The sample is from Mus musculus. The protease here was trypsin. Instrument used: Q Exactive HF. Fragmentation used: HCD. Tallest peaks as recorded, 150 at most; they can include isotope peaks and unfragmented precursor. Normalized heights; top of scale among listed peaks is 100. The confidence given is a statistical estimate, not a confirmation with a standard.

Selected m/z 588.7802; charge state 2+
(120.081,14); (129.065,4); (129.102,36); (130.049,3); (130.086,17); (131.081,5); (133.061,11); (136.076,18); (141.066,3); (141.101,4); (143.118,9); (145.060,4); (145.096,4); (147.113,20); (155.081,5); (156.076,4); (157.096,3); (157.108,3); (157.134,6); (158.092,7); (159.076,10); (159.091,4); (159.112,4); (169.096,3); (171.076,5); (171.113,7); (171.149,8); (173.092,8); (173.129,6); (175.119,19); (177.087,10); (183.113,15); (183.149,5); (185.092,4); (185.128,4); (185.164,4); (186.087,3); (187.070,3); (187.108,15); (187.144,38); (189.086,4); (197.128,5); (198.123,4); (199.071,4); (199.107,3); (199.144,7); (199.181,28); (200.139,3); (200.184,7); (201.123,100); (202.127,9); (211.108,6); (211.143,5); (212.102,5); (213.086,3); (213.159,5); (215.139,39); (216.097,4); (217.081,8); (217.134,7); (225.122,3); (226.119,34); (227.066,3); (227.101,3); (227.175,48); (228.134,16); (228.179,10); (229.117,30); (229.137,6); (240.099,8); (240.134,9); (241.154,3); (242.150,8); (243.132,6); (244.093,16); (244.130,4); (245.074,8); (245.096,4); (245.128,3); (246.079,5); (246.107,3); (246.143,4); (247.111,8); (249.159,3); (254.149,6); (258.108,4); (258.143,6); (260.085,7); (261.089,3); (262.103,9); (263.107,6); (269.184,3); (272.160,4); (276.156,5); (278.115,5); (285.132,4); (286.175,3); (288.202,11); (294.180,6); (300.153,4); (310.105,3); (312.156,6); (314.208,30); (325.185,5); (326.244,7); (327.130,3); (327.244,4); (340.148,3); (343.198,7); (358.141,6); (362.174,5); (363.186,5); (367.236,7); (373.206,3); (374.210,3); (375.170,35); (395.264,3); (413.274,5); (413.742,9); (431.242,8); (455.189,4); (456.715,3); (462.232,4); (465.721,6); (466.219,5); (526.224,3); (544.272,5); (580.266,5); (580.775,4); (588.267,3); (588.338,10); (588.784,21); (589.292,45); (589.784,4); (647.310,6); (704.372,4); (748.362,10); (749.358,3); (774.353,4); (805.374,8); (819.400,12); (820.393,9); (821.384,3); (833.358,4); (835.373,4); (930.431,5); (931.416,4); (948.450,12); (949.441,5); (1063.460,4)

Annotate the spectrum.
147.113	y1
294.180	y2
431.242	y3
647.310	y5
748.362	y6
819.400	y7
948.450	y8
229.117	b2
129.102	y1-H2O
130.086	y1-NH3
930.431	y8-H2O
931.416	y8-NH3
465.721	y8-H2O++
211.108	b2-H2O
340.148	b3-H2O
201.123	a2
580.266	parent-NH3++
588.784	parent++
455.189	int(TSEH)
120.081	imm(F)
202.127	a2 13C
466.219	y8-H2O++ 13C

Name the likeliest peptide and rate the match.
1. DLEATSEHFK, 99%

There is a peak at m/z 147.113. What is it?
m/z 147.113 is assigned as y1, that is, the last residue (K), charge 1+.

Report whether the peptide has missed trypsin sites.
No site was missed.

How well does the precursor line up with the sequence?
The m/z calculates to 588.7802, so the error is 0.0 ppm.